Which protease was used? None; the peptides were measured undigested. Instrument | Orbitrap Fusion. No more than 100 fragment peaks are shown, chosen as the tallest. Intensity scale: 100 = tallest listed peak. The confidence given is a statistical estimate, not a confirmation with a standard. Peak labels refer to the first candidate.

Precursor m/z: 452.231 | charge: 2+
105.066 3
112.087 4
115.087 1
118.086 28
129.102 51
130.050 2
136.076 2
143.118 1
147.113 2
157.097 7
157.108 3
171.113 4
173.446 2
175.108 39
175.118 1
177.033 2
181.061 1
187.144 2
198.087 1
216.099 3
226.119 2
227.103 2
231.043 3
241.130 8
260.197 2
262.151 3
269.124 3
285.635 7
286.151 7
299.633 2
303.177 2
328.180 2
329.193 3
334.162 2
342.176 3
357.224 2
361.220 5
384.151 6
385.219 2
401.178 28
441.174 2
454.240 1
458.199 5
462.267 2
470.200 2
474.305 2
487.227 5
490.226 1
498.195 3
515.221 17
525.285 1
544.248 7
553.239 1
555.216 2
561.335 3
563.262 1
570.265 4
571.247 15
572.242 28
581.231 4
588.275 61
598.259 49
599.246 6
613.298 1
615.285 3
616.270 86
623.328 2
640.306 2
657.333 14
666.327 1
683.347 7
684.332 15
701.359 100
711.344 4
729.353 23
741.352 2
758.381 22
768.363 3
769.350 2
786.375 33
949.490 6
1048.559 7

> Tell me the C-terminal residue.
It is valine (V).

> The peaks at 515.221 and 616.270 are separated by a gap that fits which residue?
The observed gap, 101.049, agrees with the residue mass of threonine (T), 101.048.

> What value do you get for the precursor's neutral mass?
902.447 Da [(m/z − 1.00728) × 2].

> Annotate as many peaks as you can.
118.086 y1; 175.108 y2; 286.151 b2; 401.178 b3; 458.199 b4; 515.221 b5; 616.270 b6; 729.353 b7; 786.375 b8; 157.097 y2-H2O; 269.124 b2-NH3; 384.151 b3-NH3; 441.174 b4-NH3; 498.195 b5-NH3; 598.259 b6-H2O; 599.246 b6-NH3; 299.633 b6-H2O 2+; 711.344 b7-H2O; 768.363 b8-H2O; 769.350 b8-NH3; 487.227 a5; 588.275 a6; 701.359 a7; 758.381 a8; 143.118 internal-LG-CO; 171.113 internal-LG; 198.087 internal-GGT-H2O; 216.099 internal-GGT; 112.087 immonium R-NH3

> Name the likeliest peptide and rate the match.
REDGGTLGV
Confidence: near certain
Other candidates: none close

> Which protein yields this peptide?
Kinesin-like protein KIF1A (KIF1A, Q12756), residues 477 to 485 (other genes whose proteins hold it: 1).

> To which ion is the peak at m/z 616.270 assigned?
At m/z 616.270: b6, corresponding to the first 6 residues (REDGGT), charge 1+.

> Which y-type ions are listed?
y1 and y2.

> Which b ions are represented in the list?
b2, b3, b4, b5, b6, b7 and b8.